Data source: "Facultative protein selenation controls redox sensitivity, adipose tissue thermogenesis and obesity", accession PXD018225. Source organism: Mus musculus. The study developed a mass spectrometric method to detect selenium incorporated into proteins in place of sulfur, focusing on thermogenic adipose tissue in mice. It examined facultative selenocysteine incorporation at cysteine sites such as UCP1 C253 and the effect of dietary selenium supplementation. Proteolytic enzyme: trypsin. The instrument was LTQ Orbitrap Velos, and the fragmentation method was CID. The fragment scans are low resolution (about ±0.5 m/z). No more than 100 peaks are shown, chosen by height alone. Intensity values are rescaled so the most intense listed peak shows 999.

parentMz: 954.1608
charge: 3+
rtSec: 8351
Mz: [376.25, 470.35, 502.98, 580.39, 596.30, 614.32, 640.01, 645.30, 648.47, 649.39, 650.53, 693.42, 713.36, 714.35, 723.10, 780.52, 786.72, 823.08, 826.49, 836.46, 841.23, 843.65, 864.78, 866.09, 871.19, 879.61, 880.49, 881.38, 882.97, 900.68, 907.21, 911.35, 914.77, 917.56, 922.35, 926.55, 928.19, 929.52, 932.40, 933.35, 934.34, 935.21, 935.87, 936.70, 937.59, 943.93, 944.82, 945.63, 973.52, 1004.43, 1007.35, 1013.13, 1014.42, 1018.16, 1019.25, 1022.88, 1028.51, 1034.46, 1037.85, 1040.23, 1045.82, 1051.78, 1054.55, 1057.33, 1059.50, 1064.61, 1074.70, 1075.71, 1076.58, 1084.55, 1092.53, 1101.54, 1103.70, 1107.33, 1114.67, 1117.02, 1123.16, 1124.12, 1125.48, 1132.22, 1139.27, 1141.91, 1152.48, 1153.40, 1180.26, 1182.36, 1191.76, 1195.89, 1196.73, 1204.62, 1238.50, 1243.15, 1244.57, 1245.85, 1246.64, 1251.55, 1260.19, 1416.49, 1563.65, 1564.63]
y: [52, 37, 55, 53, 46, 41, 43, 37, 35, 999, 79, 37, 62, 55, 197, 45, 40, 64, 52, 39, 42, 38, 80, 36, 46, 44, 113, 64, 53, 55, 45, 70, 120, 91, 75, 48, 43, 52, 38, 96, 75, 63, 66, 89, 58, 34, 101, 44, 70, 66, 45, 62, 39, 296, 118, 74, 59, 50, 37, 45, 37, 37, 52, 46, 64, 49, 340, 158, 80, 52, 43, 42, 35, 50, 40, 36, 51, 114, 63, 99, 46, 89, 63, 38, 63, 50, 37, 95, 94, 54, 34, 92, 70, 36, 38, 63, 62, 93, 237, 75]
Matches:
  C[Nethylmaleimide]LQSGVLFQDEAFPPVSHSLGFK[TMT6plex] [confident]
Chemical formula: C129[13C]4H199N30[15N]O37S
Explained intensity: 47%
Source protein: Calpain-1 catalytic subunit (Capn1, O35350)
Position in protein: 49-71
Protein's organism: Mus musculus
Observed mass: 2859.461 Da
Residues whose order the peaks leave open: C1-L2, S4-G5, E11-A12, G21-F22
Matched peaks: 376.25 -> y1 | 580.39 -> y3 | 614.32 -> b5 | 649.39 -> y10++ | 693.42 -> y4 | 713.36 -> b6 | 723.10 -> y11++ | 780.52 -> y5 | 823.08 -> y13++ | 826.49 -> b7 | 880.49 -> y14++ | 917.56 -> y6 | 944.82 -> y15++ | 973.52 -> b8 | 1004.43 -> y7 | 1018.16 -> y16++ | 1074.70 -> y17++ | 1101.54 -> b9 | 1103.70 -> y8 | 1124.12 -> y18++ | 1132.22 -> b20-H2O++ | 1195.89 -> y20++ | 1243.15 -> b22++ | 1260.19 -> y21++ | 1416.49 -> b12 | 1563.65 -> b13 | 1564.63 -> b13 isotope